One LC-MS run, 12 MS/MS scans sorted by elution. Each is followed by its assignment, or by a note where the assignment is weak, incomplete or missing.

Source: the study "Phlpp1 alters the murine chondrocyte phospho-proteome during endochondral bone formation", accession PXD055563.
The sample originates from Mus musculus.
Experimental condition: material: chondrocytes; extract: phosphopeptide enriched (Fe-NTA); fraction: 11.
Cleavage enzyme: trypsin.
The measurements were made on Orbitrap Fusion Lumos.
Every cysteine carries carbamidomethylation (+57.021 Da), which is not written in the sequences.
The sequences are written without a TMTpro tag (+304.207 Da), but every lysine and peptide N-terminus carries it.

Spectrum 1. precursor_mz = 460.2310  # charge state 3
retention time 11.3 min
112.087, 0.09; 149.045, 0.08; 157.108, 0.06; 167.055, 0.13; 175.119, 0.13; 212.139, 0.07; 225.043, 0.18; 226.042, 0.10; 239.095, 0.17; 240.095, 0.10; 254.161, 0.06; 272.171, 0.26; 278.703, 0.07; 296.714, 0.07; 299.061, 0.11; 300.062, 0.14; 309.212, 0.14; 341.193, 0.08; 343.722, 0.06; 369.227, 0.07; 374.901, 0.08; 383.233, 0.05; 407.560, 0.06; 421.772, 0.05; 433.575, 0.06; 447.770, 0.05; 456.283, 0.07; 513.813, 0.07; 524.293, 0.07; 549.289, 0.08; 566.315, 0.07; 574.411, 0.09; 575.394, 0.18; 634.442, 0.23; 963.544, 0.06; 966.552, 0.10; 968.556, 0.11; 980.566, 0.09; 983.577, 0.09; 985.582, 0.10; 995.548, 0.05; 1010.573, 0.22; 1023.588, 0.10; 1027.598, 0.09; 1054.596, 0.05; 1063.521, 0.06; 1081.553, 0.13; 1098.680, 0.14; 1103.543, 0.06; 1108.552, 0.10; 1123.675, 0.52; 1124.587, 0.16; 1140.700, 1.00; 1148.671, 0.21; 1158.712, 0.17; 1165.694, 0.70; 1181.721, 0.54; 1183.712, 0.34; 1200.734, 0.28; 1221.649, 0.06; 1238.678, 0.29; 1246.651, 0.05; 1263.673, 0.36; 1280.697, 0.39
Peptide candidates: no peptide assigned

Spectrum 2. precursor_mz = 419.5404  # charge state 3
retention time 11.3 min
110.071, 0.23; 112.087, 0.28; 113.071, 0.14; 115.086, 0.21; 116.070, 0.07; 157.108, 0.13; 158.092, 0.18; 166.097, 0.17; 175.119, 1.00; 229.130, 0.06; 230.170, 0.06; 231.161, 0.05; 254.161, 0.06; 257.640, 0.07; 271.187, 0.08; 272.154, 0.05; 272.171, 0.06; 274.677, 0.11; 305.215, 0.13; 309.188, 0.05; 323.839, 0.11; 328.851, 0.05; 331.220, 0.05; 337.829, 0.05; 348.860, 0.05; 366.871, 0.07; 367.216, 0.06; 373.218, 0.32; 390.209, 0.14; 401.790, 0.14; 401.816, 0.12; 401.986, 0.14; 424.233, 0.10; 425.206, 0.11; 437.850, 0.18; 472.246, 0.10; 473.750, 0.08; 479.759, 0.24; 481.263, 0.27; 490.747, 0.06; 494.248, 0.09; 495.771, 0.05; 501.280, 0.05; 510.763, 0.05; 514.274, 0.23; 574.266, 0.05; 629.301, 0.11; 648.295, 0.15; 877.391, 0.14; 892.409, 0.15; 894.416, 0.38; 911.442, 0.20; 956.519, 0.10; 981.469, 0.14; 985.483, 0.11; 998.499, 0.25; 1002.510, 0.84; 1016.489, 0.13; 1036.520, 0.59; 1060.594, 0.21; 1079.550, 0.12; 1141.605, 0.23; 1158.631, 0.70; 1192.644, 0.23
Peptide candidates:
1) S(ph)DRGGGAPR: 50%
Peaks accounted for:
112.087: Imm-R-NH3
157.108: y1-H2O+
158.092: y1-NH3+
175.119: y1+
229.130: y5++
254.161: y2-H2O+
257.640: y6++
272.171: y2+
305.215: tag ion
514.274: y6+

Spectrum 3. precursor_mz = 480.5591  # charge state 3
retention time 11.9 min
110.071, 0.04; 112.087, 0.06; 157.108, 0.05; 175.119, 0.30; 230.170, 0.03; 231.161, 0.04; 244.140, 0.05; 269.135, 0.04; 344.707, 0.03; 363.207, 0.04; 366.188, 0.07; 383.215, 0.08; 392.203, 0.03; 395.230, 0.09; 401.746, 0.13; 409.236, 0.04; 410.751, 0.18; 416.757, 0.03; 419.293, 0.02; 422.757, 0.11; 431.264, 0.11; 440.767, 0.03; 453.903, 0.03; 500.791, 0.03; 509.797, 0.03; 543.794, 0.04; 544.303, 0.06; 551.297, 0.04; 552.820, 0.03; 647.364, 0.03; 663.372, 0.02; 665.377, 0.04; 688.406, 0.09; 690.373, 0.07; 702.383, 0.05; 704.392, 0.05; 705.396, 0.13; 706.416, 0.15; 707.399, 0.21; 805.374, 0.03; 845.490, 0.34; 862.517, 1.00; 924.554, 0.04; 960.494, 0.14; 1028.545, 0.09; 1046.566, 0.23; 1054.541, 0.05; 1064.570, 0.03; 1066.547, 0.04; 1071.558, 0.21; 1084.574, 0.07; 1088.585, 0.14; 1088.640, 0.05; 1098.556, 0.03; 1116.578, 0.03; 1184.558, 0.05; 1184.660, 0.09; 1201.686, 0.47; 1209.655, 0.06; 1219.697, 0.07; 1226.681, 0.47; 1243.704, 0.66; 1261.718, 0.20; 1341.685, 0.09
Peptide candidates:
1) RHYT(ph)RS(ph)R: 20%
2) RHY(ph)TRS(ph)R: 15%
Too few site-determining ions to place the modification firmly.
Peaks accounted for under the best match:
110.071: Imm-H
112.087: Imm-R-NH3
157.108: y1-H2O+
175.119: y1+
231.161: b1++
244.140: y2-H3PO4+
500.791: b5-H3PO4++
1098.556: b5+

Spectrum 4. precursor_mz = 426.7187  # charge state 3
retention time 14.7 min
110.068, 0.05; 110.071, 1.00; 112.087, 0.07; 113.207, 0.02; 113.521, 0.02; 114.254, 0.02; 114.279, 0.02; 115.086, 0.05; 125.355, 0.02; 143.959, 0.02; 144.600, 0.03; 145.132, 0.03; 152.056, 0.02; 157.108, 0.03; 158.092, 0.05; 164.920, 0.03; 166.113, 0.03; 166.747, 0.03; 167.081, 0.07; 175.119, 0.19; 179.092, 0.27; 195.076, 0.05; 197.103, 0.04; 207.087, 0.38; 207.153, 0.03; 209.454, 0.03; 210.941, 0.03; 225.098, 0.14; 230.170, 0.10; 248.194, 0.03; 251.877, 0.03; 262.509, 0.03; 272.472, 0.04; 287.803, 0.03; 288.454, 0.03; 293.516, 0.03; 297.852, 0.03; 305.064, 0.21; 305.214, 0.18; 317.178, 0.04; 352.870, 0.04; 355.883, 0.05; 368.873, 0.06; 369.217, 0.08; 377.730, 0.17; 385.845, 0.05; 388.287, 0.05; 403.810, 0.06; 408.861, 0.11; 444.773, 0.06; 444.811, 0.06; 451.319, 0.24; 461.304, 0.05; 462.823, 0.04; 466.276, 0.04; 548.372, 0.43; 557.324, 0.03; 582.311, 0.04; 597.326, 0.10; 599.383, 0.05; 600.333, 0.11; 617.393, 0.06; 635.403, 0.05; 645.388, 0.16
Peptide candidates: unidentified

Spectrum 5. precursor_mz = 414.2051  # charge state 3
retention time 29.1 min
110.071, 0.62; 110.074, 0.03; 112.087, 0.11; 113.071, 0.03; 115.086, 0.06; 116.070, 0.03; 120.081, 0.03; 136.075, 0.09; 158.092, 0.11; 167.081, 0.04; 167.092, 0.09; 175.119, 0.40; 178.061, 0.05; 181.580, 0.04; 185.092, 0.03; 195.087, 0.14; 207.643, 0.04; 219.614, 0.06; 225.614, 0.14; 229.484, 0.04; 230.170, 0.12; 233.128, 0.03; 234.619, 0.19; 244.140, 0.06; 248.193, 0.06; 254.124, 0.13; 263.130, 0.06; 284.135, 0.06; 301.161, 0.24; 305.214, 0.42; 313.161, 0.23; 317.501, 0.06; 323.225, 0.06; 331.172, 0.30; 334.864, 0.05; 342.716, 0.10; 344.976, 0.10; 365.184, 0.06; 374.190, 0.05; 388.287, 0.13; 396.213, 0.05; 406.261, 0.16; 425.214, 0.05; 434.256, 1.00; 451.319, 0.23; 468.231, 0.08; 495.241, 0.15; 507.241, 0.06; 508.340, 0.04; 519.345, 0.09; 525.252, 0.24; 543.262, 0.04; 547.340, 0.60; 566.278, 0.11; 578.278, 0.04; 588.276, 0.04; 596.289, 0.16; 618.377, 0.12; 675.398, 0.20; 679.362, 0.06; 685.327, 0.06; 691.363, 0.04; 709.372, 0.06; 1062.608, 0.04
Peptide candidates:
1) ELAGHSS(ph)R: 90%
Error: +0.1 ppm; Bond coverage: 5 of 7; Protein: C2 domain-containing protein 3 (C2cd3, Q52KB6); Order taken from the database: H5-S7
Peaks accounted for:
110.071: Imm-H
112.087: Imm-R-NH3
158.092: y1-NH3+
167.092: internal-GH-CO
175.119: y1+
195.087: internal-GH
234.619: y4-H3PO4++
244.140: y2-H3PO4+
263.130: y5-H3PO4++
305.214: tag ion
331.172: y3-H3PO4+
406.261: a1+
434.256: b1+
468.231: y4-H3PO4+
519.345: a2+
525.252: y5-H3PO4+
547.340: b2+
596.289: y6-H3PO4+
618.377: b3+
675.398: b4+
709.372: y7-H3PO4+

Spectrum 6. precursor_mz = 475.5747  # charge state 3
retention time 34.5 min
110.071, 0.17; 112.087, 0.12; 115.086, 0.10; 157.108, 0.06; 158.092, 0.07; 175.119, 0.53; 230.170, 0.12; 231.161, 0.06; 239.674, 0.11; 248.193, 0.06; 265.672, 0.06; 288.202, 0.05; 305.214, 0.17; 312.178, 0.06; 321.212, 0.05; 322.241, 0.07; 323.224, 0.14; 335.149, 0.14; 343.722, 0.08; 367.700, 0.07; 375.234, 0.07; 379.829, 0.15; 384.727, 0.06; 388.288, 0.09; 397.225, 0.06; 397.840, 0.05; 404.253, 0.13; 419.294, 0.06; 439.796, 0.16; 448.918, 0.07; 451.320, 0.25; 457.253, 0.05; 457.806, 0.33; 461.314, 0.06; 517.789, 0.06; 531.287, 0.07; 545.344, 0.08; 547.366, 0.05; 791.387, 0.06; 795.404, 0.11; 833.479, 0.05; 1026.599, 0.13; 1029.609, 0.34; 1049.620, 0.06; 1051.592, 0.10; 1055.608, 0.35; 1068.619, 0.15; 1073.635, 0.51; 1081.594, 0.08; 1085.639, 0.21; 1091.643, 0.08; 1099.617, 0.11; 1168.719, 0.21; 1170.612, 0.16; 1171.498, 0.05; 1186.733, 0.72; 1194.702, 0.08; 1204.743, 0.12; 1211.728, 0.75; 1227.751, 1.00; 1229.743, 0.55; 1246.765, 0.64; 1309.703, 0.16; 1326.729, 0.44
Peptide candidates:
1) RS(ph)RS(ph)VSLR: 85%
2) RS(ph)RSVS(ph)LR: 5%
Too few site-determining ions to place the modification firmly.
Error: +0.0 ppm; Bond coverage: 4 of 7; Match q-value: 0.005; Protein: Serine/arginine-rich splicing factor 7 (Srsf7, Q8BL97); Order taken from the database: S2-V5
Peaks accounted for under the best match:
112.087: Imm-R-NH3
157.108: y1-H2O+
158.092: y1-NH3+
175.119: y1+
231.161: b1++
265.672: b2-H3PO4++
288.202: y2+
305.214: tag ion
343.722: b3-H3PO4++
375.234: y3+
461.314: b1+

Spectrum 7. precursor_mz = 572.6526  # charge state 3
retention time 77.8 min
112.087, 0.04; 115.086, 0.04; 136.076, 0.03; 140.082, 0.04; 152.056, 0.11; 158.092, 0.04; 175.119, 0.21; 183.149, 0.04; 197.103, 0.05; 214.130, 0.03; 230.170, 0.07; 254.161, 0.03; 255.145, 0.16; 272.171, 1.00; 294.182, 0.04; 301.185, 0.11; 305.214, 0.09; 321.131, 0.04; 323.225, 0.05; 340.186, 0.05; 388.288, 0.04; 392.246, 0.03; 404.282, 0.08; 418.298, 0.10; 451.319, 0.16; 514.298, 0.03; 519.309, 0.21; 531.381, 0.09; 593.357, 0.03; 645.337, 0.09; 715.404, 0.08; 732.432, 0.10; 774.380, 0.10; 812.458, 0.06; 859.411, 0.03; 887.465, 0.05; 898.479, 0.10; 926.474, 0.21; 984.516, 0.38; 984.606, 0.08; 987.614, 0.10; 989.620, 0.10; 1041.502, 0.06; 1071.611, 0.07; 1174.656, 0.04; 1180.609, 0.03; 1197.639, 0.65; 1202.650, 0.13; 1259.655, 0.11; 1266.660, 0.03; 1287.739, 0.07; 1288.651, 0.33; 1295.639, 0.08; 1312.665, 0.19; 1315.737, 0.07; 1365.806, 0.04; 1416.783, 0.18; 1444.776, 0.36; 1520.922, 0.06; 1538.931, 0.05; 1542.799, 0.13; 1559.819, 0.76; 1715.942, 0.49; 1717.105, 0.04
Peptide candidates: no confident match

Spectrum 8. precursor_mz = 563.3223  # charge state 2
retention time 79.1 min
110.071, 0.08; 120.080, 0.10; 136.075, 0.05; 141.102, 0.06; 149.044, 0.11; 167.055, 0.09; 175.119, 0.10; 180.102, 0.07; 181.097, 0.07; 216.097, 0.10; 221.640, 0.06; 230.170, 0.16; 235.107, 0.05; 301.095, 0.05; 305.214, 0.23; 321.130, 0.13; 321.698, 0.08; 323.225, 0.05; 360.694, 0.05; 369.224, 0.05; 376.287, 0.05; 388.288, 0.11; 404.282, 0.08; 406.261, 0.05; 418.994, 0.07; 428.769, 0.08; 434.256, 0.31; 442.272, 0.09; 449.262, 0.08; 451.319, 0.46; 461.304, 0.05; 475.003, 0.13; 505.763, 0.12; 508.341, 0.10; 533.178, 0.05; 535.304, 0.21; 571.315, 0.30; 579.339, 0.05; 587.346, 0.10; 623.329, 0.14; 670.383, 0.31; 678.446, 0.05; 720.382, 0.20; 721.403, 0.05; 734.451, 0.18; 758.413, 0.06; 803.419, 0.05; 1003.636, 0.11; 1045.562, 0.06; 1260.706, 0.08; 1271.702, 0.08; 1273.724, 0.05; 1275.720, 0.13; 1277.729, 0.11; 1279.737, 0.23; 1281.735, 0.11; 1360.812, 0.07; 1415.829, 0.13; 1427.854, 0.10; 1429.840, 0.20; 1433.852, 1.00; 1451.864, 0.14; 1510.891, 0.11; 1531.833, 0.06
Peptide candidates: no reliable match

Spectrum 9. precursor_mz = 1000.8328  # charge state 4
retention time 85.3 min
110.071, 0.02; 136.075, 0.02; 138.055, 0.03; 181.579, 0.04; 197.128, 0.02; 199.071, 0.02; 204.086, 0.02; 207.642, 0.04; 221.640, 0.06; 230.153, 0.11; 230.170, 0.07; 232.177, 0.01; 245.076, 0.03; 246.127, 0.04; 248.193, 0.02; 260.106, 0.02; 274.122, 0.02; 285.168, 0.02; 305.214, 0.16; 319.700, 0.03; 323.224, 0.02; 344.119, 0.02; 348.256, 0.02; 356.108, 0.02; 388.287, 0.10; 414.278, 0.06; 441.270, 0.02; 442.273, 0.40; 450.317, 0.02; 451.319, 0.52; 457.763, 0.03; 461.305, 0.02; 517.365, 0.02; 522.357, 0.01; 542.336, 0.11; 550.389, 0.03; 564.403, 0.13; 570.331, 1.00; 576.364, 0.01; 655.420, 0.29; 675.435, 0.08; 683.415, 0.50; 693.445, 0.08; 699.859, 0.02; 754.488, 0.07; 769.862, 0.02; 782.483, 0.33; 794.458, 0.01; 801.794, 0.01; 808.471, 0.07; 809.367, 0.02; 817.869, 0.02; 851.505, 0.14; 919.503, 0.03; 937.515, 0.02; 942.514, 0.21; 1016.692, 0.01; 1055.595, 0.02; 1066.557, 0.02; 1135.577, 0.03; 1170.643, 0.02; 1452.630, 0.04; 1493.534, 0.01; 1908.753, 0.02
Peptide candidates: no reliable match

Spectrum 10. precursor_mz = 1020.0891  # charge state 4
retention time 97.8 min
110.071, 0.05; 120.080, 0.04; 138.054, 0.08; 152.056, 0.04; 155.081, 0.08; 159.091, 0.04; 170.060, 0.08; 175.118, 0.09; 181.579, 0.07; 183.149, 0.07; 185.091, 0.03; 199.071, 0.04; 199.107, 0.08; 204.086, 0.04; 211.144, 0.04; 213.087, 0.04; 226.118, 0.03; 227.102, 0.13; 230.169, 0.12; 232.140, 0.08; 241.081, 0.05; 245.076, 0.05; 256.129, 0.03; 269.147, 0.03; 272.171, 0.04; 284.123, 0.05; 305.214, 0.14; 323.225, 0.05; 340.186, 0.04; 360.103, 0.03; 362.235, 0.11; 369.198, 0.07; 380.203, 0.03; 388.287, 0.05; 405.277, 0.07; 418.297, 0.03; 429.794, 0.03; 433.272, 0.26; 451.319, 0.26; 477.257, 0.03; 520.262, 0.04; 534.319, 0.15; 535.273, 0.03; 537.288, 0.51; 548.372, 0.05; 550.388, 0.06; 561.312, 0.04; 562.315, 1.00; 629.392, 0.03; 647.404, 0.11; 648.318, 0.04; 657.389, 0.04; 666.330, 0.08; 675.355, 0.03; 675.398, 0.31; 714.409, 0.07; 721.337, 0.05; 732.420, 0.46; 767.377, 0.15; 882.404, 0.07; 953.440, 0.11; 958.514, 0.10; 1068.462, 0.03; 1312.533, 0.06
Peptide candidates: unknown

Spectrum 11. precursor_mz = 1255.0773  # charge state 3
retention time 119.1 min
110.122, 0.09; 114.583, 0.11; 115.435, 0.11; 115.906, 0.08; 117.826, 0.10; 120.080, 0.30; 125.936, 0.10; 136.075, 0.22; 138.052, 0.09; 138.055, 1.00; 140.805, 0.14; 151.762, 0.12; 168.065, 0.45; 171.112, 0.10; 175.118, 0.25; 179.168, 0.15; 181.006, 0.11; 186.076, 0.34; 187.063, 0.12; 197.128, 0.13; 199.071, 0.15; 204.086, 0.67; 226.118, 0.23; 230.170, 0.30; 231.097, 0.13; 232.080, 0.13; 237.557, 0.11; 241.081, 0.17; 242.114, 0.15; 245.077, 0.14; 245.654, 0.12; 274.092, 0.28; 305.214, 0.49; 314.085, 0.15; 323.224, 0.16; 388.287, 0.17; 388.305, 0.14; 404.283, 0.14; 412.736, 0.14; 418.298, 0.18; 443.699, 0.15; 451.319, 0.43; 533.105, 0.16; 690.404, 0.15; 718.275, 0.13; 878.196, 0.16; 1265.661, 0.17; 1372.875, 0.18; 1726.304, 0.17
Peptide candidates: none found

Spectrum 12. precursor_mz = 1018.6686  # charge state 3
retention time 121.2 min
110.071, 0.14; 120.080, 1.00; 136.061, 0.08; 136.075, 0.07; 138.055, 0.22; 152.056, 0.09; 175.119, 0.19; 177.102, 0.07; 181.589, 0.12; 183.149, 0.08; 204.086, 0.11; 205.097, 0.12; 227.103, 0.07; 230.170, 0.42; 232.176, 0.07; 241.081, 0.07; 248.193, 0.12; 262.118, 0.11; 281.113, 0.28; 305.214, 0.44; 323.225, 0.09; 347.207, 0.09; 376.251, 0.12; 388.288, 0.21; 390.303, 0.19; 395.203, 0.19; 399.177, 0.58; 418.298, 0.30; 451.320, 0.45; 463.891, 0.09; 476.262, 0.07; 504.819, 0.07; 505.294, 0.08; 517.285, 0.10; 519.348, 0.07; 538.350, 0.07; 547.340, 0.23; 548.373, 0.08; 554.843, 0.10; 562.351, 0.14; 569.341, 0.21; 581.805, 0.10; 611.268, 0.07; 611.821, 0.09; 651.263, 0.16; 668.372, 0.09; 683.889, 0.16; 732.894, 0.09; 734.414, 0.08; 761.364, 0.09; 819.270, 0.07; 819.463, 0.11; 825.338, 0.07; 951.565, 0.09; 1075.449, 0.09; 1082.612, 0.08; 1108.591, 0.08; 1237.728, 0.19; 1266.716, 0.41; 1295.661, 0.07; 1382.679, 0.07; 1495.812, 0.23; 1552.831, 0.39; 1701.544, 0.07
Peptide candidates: none found